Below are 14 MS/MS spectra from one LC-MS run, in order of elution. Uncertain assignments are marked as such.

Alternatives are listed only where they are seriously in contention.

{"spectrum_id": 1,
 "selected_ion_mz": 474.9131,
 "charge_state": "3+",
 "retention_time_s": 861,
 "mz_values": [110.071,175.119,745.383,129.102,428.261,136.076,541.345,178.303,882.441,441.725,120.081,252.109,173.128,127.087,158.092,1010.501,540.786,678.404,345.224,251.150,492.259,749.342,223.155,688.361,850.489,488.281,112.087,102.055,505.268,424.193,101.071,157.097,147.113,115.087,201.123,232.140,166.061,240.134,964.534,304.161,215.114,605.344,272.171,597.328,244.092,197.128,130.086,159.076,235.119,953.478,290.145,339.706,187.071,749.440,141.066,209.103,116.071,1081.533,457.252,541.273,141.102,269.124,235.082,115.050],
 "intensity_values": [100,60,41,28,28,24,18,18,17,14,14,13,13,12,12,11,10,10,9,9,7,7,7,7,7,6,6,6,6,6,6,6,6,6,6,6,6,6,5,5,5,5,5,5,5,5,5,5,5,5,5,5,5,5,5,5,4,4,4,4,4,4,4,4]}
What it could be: {"GSLHNTAHIM[Oxidation]LGR": "moderate, 75%"}
Annotated peaks: imm(H) = 110.071 | imm(R-NH3) = 112.087 | y1-NH3 = 158.092 | y1 = 175.119 | y2-NH3 = 215.114 | y2 = 232.140 | b3-H2O = 240.134 | y3 = 345.224 | int HNTA = 424.193 | y4-CH4SO = 428.261 | y4 = 492.259 | y5-CH4SO = 541.345 | y5 = 605.344 | y6-CH4SO = 678.404 | y7-CH4SO = 749.440 | y8-CH4SO = 850.489 | y9-CH4SO = 964.534

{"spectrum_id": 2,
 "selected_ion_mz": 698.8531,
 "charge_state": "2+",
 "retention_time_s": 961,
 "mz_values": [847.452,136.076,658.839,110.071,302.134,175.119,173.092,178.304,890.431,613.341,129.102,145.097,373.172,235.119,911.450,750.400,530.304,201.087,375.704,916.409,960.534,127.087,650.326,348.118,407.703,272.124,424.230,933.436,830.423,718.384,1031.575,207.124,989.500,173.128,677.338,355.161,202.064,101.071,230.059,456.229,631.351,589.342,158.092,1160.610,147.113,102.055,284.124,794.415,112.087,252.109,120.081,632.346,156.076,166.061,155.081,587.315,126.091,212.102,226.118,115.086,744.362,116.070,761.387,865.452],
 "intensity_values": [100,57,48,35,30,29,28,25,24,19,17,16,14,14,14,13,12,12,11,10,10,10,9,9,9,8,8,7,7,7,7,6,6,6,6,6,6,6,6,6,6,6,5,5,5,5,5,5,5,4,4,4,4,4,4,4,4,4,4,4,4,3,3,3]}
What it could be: {"TAEALPHM[Oxidation]ANLGR": "very high, 99%"}
Order taken from the database: T1-A2, A9-G12
Annotated peaks: imm(E) = 102.055 | imm(H) = 110.071 | imm(R-NH3) = 112.087 | a2 = 145.097 | b2-H2O = 155.081 | y1-NH3 = 158.092 | b2 = 173.092 | y1 = 175.119 | int AEA = 272.124 | b3-H2O = 284.124 | b3 = 302.134 | b4-H2O = 355.161 | b4 = 373.172 | y7-CH4SO^2+ = 375.704 | y7^2+ = 407.703 | y8-CH4SO^2+ = 424.230 | y8^2+ = 456.229 | y5 = 530.304 | y6-CH4SO = 613.341 | y6 = 677.338 | y7-CH4SO = 750.400 | y8-CH4SO = 847.452 | y8 = 911.450 | y9-CH4SO = 960.534 | y10-CH4SO = 1031.575 | y11-CH4SO = 1160.610

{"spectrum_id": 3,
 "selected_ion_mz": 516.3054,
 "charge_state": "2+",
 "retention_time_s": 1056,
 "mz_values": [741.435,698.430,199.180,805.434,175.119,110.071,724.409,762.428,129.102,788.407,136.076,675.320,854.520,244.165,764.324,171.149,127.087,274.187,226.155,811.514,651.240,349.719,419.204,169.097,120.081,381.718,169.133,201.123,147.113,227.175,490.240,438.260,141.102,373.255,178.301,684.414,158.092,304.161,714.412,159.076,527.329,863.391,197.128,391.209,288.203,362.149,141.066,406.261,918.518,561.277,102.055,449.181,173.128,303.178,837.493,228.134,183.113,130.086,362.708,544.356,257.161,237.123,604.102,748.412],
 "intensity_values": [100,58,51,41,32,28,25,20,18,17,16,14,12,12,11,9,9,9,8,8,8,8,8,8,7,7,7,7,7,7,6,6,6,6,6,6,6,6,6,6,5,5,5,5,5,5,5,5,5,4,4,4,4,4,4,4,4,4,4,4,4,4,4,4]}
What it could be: {"IIGGM[Oxidation]K[Carbamyl]VVR": "high, 90%"}
Taxon: Scylla paramamosain
Order taken from the database: G4-M5
Annotated peaks: y1-NH3 = 158.092 | y1 = 175.119 | a2 = 199.180 | b2 = 227.175 | int IGG = 228.134 | y2-NH3 = 257.161 | y2 = 274.187 | y3 = 373.255 | y4-NH3 = 527.329 | y4 = 544.356 | y6-CH4SO = 684.414 | y7-CH4SO = 741.435 | y6 = 748.412 | y7-NH3 = 788.407 | y7 = 805.434 | y8-CH4SO = 854.520 | y8 = 918.518

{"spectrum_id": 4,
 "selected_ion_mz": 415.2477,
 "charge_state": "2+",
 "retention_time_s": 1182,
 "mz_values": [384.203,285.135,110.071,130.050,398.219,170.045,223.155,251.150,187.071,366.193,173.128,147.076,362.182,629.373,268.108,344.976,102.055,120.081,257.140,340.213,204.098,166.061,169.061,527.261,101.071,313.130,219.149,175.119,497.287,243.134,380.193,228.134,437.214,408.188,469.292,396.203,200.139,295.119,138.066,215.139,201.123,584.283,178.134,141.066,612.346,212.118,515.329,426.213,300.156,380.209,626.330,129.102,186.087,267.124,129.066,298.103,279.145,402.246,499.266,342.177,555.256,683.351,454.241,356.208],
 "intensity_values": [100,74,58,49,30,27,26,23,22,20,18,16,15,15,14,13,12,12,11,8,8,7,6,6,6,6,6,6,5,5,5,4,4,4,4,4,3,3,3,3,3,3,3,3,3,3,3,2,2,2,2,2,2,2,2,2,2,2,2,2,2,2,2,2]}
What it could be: {"TVNLNIR": "low, 55%"}
Annotated peaks: a2 = 173.128 | y1 = 175.119 | b2 = 201.123 | y6-NH3^2+ = 356.208 | y3 = 402.246 | y4 = 515.329 | y5-NH3 = 612.346 | y5 = 629.373

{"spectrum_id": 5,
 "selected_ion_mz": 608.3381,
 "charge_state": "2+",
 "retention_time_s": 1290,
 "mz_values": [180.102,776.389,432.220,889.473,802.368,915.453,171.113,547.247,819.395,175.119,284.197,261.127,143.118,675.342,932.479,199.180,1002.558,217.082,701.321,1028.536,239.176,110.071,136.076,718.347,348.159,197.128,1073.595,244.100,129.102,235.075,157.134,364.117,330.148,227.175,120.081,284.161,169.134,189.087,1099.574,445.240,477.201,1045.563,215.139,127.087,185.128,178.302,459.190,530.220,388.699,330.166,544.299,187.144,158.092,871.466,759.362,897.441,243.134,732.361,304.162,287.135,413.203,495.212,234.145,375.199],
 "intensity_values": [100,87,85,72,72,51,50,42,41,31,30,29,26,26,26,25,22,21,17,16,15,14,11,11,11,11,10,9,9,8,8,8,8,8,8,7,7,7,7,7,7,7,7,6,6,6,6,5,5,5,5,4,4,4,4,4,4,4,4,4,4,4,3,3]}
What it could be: {"VAIITK[Carbamyl]DGAER": "low, 60%", "[Carbamyl]-VAIITKDGAER": "very low, 10%"}
Annotated peaks (first sequence): a2 = 143.118 | int AI-CO = 157.134 | y1-NH3 = 158.092 | b2 = 171.113 | y1 = 175.119 | int AI = 185.128 | int IT-CO = 187.144 | int IT-H2O = 197.128 | int II-CO = 199.180 | int IT = 215.139 | int II = 227.175 | b3 = 284.197 | y2-NH3 = 287.135 | y2 = 304.162 | y3 = 375.199 | y4 = 432.220 | y5-NH3 = 530.220 | y5 = 547.247 | y6-NH3 = 701.321 | y6 = 718.347 | y7-NH3 = 802.368 | y7 = 819.395 | y8-NH3 = 915.453 | y8 = 932.479 | y9-NH3 = 1028.536 | y9 = 1045.563 | y10-NH3 = 1099.574

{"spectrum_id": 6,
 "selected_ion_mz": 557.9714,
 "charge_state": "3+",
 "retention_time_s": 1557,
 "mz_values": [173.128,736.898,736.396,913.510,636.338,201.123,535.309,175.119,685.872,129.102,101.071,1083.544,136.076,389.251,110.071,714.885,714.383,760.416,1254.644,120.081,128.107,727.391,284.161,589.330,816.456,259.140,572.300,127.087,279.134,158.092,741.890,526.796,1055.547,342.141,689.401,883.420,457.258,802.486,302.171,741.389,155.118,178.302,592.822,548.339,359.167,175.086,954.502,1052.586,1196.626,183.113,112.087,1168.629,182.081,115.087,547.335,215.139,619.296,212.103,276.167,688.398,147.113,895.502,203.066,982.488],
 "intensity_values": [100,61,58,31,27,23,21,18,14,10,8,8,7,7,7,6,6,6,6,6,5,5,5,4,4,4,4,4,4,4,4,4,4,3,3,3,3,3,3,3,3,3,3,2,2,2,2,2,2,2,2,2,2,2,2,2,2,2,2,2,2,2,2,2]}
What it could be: {"TVTVSDRPGGIAELTR": "very high, 99%"}
Taxon: Scylla paramamosain
Order taken from the database: T1-V2, G9-I11, A12-E13
Annotated peaks: imm(R-NH3) = 112.087 | y1-NH3 = 158.092 | a2 = 173.128 | y1 = 175.119 | b2-H2O = 183.113 | b2 = 201.123 | int SD = 203.066 | int PGG = 212.103 | int LT = 215.139 | y2-NH3 = 259.140 | y2 = 276.167 | b3-H2O = 284.161 | b3 = 302.171 | int SDR = 359.167 | y3 = 389.251 | y9^2+ = 457.258 | y10-NH3^2+ = 526.796 | y10^2+ = 535.309 | y5-NH3 = 572.300 | y5 = 589.330 | y11^2+ = 592.822 | y12^2+ = 636.338 | y13^2+ = 685.872 | y14-H2O^2+ = 727.391 | y14^2+ = 736.396 | y14^2+ 13C = 736.898 | b7-H2O = 741.389 | y8 = 816.456 | y9-H2O = 895.502 | y9 = 913.510 | y10-NH3 = 1052.586 | y12-NH3 = 1254.644

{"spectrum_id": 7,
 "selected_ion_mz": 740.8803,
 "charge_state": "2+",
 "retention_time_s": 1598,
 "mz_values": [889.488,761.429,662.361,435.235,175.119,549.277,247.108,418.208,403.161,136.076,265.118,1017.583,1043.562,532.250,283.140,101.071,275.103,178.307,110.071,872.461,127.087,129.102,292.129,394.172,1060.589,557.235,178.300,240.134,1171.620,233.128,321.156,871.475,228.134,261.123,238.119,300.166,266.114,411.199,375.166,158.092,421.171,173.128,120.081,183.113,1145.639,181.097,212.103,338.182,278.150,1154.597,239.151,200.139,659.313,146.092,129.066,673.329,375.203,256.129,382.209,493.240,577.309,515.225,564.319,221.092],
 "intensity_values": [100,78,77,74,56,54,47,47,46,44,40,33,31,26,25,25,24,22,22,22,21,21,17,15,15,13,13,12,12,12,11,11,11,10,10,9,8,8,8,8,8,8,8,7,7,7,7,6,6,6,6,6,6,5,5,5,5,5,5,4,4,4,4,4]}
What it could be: {"EYQK[Carbamyl]QVLNPYR": "high, 90%"}
Taxon: Scylla paramamosain
Order taken from the database: E1-Q3
Annotated peaks: imm(Q) = 101.071 | imm(Y) = 136.076 | y1-NH3 = 158.092 | y1 = 175.119 | int QV-CO = 200.139 | int NP = 212.103 | int QV = 228.134 | int PY-CO = 233.128 | int PY = 261.123 | a2 = 265.118 | b2-H2O = 275.103 | int YQ = 292.129 | int QK[Carbamyl] = 300.166 | y2-NH3 = 321.156 | y2 = 338.182 | int NPY = 375.166 | b3-H2O = 403.161 | y3-NH3 = 418.208 | b3 = 421.171 | y3 = 435.235 | y4-NH3 = 532.250 | y4 = 549.277 | y5 = 662.361 | y6 = 761.429 | y7-NH3 = 872.461 | y7 = 889.488 | y8-NH3 = 1043.562 | y8 = 1060.589 | y9-NH3 = 1171.620

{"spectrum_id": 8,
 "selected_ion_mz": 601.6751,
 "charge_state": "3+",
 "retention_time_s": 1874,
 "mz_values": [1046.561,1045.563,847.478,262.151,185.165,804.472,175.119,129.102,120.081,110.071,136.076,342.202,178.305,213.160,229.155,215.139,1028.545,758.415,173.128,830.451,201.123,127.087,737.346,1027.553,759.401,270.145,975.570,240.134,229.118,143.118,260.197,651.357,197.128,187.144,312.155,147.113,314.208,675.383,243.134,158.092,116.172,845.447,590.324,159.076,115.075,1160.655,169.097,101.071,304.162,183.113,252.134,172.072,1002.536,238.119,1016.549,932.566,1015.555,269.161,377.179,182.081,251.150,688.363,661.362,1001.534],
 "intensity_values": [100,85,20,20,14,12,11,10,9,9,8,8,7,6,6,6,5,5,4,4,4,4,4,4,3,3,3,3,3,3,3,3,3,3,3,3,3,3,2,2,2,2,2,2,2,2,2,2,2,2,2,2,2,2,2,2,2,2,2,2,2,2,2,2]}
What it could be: {"VLESLTGQKPVFSK[Carbamyl]AR": "very low, 35%"}
Annotated peaks: imm(Q) = 101.071 | imm(F) = 120.081 | y1-NH3 = 158.092 | y1 = 175.119 | a2 = 185.165 | b2 = 213.160 | a3 = 314.208 | b3 = 342.202 | y5 = 651.357 | y7-NH3 = 830.451 | y7 = 847.478 | y8 = 975.570 | y10 = 1160.655

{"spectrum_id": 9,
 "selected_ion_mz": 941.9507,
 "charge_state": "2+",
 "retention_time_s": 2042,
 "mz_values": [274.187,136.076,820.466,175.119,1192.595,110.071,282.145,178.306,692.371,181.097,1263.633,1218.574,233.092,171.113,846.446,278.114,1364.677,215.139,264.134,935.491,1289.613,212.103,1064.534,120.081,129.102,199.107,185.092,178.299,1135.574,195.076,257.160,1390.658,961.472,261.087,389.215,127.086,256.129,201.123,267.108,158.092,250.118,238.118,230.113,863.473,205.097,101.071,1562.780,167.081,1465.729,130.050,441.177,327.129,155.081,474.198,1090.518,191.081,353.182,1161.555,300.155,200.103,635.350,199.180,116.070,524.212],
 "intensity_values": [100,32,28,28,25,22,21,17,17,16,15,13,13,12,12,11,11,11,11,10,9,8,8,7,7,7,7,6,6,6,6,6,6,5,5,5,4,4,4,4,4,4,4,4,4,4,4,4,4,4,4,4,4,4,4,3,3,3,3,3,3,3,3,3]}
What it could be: no confident match

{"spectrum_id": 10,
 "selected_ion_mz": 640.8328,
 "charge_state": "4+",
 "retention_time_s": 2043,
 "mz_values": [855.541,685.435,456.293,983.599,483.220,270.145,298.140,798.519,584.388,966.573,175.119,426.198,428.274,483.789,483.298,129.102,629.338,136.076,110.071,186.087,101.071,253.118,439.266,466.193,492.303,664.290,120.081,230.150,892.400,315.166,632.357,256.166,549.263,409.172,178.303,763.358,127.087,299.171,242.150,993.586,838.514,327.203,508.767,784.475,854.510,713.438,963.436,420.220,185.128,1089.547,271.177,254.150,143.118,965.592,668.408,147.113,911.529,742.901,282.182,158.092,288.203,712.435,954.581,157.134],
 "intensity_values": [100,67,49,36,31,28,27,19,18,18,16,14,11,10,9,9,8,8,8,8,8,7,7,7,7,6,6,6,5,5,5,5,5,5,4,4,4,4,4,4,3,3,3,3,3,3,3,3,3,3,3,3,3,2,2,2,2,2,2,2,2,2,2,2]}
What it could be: {"IIHAK[Carbamyl]DHASIQINIAEVDESTGR": "very low, 25%", "[Carbamyl]-IIHAKDHASIQINIAEVDESTGR": "very low, 10%"}
Annotated peaks (first sequence): imm(Q) = 101.071 | imm(H) = 110.071 | y1-NH3 = 158.092 | y1 = 175.119 | y4 = 420.220 | b9^2+ = 508.767 | y5 = 549.263 | b11^2+ = 629.338 | y6 = 664.290 | b13^2+ = 742.901 | y7 = 763.358 | y8 = 892.400 | y9 = 963.436

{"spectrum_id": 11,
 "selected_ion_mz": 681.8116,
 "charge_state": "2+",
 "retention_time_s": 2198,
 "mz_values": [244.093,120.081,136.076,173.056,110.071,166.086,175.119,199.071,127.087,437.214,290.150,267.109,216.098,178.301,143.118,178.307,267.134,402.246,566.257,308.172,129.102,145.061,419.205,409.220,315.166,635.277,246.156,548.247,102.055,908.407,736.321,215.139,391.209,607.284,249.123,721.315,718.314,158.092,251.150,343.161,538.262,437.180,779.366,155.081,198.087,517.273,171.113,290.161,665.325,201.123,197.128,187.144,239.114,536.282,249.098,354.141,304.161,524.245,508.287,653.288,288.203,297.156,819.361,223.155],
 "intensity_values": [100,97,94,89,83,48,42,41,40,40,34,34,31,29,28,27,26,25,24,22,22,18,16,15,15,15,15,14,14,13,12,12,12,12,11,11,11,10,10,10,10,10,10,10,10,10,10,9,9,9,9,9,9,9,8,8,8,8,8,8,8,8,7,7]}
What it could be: {"DGAVEGLHESTTF": "very high, 99%"}
Order taken from the database: D1-G2, E5-L7, S10-T11
Annotated peaks: imm(E) = 102.055 | imm(H) = 110.071 | imm(F) = 120.081 | int AV-CO = 143.118 | a2 = 145.061 | y1 = 166.086 | int AV = 171.113 | b2 = 173.056 | a3 = 216.098 | int LH-CO = 223.155 | int HE-CO = 239.114 | b3 = 244.093 | int HE-H2O = 249.098 | y2-H2O = 249.123 | int LH = 251.150 | int HE = 267.109 | y2 = 267.134 | int GLH = 308.172 | a4 = 315.166 | b4 = 343.161 | int HES = 354.141 | int EGLH = 437.214 | y6 = 721.315 | b8 = 779.366 | b9 = 908.407

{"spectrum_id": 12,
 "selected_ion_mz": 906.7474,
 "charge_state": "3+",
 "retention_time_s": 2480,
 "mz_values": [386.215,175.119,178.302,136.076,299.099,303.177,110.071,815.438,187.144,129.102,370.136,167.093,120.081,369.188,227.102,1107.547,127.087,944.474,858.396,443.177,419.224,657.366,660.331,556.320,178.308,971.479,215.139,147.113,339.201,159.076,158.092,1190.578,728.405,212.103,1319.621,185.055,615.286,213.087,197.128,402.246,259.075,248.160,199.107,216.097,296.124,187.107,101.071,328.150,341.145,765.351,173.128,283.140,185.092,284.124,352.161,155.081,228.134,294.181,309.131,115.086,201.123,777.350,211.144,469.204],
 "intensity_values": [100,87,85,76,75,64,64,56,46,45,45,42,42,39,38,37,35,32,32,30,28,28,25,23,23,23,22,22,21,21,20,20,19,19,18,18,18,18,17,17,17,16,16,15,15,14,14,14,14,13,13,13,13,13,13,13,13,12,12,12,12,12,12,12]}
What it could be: {"TLTEM[Oxidation]TEATQN[Deamidated]LEMYESATGIPNR isolated at M+1": "moderate, 70%", "TLTEM[Oxidation]TEATQ[Deamidated]NLEMYESATGIPNR isolated at M+1": "very low, 15%"}
Taxon: Scylla paramamosain
Annotated peaks (first sequence): imm(Q) = 101.071 | imm(Y) = 136.076 | y1-NH3 = 158.092 | y1 = 175.119 | a2 = 187.144 | b2-H2O = 197.128 | b2 = 215.139 | y3-NH3 = 369.188 | y3 = 386.215 | y5 = 556.320 | y6 = 657.366 | y7 = 728.405 | y8 = 815.438 | y9 = 944.474 | y10 = 1107.547

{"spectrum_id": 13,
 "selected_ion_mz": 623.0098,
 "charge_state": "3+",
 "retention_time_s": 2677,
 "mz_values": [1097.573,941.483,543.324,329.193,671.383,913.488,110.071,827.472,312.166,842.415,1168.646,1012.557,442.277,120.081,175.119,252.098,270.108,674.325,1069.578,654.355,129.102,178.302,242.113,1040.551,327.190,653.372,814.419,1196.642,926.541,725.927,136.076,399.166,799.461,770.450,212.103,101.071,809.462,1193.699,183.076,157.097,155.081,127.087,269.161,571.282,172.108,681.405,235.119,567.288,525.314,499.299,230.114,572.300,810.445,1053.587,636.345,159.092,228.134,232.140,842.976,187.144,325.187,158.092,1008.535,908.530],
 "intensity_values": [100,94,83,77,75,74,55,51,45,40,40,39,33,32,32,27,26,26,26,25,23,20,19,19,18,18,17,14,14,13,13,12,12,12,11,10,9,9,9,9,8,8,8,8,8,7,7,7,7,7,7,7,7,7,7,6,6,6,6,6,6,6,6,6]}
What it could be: {"[Formyl]-GPSFTRPAVVGVQTLPGR": "high, 85%"}
Order taken from the database: G1-P2, T5-R6, P7-A8
Annotated peaks: imm(Q) = 101.071 | imm(F) = 120.081 | int VG-CO = 129.102 | a2 = 155.081 | int VG = 157.097 | y1-NH3 = 158.092 | y1 = 175.119 | b2 = 183.076 | int QT-H2O = 212.103 | int VQ = 228.134 | int QT = 230.114 | y2 = 232.140 | a3 = 242.113 | b3-H2O = 252.098 | b3 = 270.108 | y3-NH3 = 312.166 | y6-H2O^2+ = 327.190 | y3 = 329.193 | b4-H2O = 399.166 | y4 = 442.277 | y5-H2O = 525.314 | y5 = 543.324 | y6-H2O = 653.372 | y6-NH3 = 654.355 | y6 = 671.383 | b6 = 674.325 | y14^2+ = 725.927 | y7 = 770.450 | y15^2+ = 799.461 | y8-H2O = 809.462 | y8-NH3 = 810.445 | a8 = 814.419 | y8 = 827.472 | b8 = 842.415 | y16^2+ = 842.976 | y9-H2O = 908.530 | a9 = 913.488 | y9 = 926.541 | b9 = 941.483 | a10 = 1012.557 | b10 = 1040.551 | a11 = 1069.578 | b11 = 1097.573 | a12 = 1168.646 | y12 = 1193.699 | b12 = 1196.642

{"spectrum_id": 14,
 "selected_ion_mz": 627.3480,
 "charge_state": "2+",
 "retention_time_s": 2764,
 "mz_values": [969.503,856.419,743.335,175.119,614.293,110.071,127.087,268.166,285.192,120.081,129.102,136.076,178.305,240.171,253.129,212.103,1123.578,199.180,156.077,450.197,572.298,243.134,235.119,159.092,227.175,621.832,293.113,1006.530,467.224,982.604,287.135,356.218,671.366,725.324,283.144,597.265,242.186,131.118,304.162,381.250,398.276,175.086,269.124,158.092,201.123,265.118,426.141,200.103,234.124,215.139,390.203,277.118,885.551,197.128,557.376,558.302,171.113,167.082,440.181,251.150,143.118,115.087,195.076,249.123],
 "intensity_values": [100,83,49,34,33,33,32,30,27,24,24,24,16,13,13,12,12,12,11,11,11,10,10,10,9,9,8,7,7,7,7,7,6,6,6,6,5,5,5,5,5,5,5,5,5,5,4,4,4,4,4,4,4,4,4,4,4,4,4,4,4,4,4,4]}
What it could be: {"LK[Carbamyl]IIEFYER": "high, 85%"}
Taxon: Scylla paramamosain
Order taken from the database: L1-K2
Annotated peaks: imm(F) = 120.081 | imm(Y) = 136.076 | y1-NH3 = 158.092 | y1 = 175.119 | int II-CO = 199.180 | int IE-CO = 215.139 | int II = 227.175 | int IE = 243.134 | int EF-CO = 249.123 | int YE-CO = 265.118 | b2-NH3 = 268.166 | int EF = 277.118 | b2 = 285.192 | y2-NH3 = 287.135 | int YE = 293.113 | y2 = 304.162 | int IIE = 356.218 | b3-NH3 = 381.250 | int IEF = 390.203 | b3 = 398.276 | int EFY = 440.181 | y3-NH3 = 450.197 | y3 = 467.224 | y4-NH3 = 597.265 | y4 = 614.293 | y5-H2O = 725.324 | y5 = 743.335 | y6 = 856.419 | y7 = 969.503 | y8-NH3 = 1123.578

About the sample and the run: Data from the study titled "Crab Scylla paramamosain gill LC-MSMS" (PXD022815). organism=Scylla paramamosain. Peptides were generated by digestion with trypsin. Setup: Orbitrap Fusion Lumos, HCD.